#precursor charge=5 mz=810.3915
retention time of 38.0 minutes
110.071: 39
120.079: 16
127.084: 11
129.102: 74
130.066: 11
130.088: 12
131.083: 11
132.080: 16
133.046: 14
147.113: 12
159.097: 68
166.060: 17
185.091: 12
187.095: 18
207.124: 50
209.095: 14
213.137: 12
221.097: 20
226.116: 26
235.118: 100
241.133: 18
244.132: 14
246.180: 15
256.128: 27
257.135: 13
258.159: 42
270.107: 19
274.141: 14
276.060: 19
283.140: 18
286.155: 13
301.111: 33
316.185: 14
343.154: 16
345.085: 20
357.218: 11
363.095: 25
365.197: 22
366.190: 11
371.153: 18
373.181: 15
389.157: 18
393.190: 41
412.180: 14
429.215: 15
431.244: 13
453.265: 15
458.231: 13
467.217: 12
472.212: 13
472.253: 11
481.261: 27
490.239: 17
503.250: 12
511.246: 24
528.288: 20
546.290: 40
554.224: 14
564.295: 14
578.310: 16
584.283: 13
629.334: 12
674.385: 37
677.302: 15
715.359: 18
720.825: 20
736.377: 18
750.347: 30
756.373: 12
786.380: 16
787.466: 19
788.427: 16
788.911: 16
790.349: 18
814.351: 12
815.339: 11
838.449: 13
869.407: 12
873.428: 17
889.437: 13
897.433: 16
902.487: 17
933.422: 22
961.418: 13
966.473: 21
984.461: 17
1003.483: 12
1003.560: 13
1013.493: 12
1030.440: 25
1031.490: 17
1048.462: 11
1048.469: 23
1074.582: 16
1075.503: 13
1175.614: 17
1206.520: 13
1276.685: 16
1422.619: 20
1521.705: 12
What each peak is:
129.102,y1-18
393.190,b4
546.290,y5
110.071,imm. H
674.385,y6
256.128,b3
363.095,internal C(+57.02)DS
720.825,b13(2+)
345.085,internal C(+57.02)DS-18
1422.619,b13-18
787.466,y7
736.377,b7
873.428,b8
1175.614,y11
490.239,b5
902.487,y8
120.079,imm. F
1074.582,y10
1276.685,y12
578.310,internal PHPVF
788.911,y15(2+)
246.180,y2
677.302,b12(2+)
274.141,internal SVS
1003.560,y9
1206.520,b11
286.155,b6-18(2+)
838.449,y16(2+)
1521.705,b14-18
130.088,y1-17
147.113,y1
1013.493,b10-64
131.083,a2
357.218,y3-18
472.253,internal VSVW
Sequence: SAPHPVFHM(+15.99)GEFSVC(+57.02)DSVSVWVGDKTTATDIKGNEVK, near certain
Mods: oxidation on M9 and carbamidomethylation on C15
Chemical formula: C177H271N47O58S2
Calculated monoisotopic mass: 4046.9143 Da
Mass error: +1.7 ppm
Explained intensity: 36%
Bonds covered: 20 of 36
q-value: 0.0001
From protein: Beta-nerve growth factor (NGF, A0A384V8Y9)
Location: 122-158
Species: Oryctolagus cuniculus
Measured neutral mass: 4046.921 Da

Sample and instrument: Sample organism: Oryctolagus cuniculus. The sample: strain: paternal line R; material: seminal plasma; extract: 1D SDS-PAGE gel slices, in-gel trypsin digest. Protease used: trypsin. Mass spectrometer: TripleTOF 5600.